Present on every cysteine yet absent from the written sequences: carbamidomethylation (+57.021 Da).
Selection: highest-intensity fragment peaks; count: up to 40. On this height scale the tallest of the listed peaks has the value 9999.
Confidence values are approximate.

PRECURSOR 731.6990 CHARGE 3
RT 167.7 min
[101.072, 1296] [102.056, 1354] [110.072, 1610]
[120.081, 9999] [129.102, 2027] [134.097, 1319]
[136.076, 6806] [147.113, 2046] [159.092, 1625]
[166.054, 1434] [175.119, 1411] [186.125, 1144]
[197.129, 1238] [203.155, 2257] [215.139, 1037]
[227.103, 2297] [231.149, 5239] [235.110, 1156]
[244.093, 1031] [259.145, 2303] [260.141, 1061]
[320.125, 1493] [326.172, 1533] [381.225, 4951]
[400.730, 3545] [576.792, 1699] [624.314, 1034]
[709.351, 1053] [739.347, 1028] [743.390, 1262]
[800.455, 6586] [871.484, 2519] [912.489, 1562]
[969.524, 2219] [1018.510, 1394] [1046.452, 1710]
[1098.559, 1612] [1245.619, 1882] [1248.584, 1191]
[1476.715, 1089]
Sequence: TWTLCGTPEYLAPEVIQSK
Match confidence: 60%
Close rivals: another sequence or form, 40%
Observed mass: 2192.075 Da
Fragment assignments: 101.072: Imm-Q, 102.056: Imm-E, 129.102: y(1)-H2O, 136.076: Imm-Y, 147.113: y(1), 159.092: Imm-W, 260.141: a(2), 326.172: internal PEV, 400.730: y(7)++, 800.455: y(7), 871.484: y(8), 1046.452: b(9)

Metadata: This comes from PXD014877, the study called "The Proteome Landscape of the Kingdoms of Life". Sample conditions: organism: Gallus gallus; fraction: high-pH fraction 7. Proteolysis: trypsin. Which instrument and fragmentation? Q Exactive and HCD.